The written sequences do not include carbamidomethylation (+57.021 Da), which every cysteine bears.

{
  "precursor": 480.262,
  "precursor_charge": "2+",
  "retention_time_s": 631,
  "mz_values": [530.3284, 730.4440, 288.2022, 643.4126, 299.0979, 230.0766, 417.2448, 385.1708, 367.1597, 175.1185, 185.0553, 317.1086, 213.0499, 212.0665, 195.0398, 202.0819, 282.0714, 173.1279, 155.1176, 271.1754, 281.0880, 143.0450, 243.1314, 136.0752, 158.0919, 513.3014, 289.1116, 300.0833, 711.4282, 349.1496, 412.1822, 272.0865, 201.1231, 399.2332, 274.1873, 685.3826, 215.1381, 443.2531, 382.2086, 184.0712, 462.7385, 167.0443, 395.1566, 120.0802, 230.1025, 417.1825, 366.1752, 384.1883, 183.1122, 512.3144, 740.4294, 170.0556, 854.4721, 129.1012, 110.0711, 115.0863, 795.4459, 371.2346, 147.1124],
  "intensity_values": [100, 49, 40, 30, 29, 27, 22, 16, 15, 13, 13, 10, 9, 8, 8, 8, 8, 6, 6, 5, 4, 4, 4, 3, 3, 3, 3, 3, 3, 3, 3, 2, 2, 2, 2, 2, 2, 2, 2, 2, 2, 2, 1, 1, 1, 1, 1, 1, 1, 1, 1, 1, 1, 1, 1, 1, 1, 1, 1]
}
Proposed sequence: DNSILEIR (0.99)
PTMs: none | Monoisotopic mass: 958.5084 Da | Matched intensity: 77% | Backbone bonds with an ion: 6 of 7 | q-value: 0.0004 | Precursor neutral mass: 958.509 Da | Order taken from the database: D1-N2
Assigned peaks: y1-NH3 158.0919 | internal SI-CO 173.1279 | y1 175.1185 | internal SI-H2O 183.1122 | internal SI 201.1231 | a2 202.0819 | b2-H2O 212.0665 | b2-NH3 213.0499 | internal LE-CO 215.1381 | b2 230.0766 | internal LE 243.1314 | y2-NH3 271.1754 | y2 288.2022 | a3 289.1116 | b3-H2O 299.0979 | b3-NH3 300.0833 | b3 317.1086 | y3-H2O 399.2332 | b4-H2O 412.1822 | y3 417.2448 | y4-H2O 512.3144 | y4-NH3 513.3014 | y4 530.3284 | y5 643.4126 | y6 730.4440

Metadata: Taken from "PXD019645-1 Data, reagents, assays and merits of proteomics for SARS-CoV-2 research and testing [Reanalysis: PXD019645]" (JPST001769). Protease used: trypsin. MS instrument: Orbitrap Fusion Lumos.